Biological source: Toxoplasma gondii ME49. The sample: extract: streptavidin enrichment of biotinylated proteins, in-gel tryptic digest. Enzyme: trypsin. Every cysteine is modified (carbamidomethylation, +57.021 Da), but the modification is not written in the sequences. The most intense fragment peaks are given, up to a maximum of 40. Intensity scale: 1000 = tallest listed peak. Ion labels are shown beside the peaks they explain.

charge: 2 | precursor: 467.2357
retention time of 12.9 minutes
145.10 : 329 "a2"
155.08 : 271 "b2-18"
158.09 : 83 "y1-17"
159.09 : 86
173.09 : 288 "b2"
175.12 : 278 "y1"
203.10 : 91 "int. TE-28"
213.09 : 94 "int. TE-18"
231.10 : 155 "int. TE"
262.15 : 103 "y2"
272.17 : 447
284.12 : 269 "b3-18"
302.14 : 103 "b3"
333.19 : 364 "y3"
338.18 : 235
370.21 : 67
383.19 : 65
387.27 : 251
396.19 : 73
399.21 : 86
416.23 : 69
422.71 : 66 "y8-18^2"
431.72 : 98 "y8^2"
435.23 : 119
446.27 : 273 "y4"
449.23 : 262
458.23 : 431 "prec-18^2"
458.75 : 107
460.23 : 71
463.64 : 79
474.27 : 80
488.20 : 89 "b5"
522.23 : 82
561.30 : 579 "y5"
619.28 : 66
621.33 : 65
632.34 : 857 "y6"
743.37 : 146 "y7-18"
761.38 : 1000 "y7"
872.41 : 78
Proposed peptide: ATEADLASR - almost certain
PTMs: none
Calculated mass: 932.4563 Da
Matched intensity: 71%
Cleavages seen: 8 of 8
Source protein: Uncharacterized protein (TGME49_280590, A0A125YM71)
Location: 1089-1097
Stretches of unproven order: none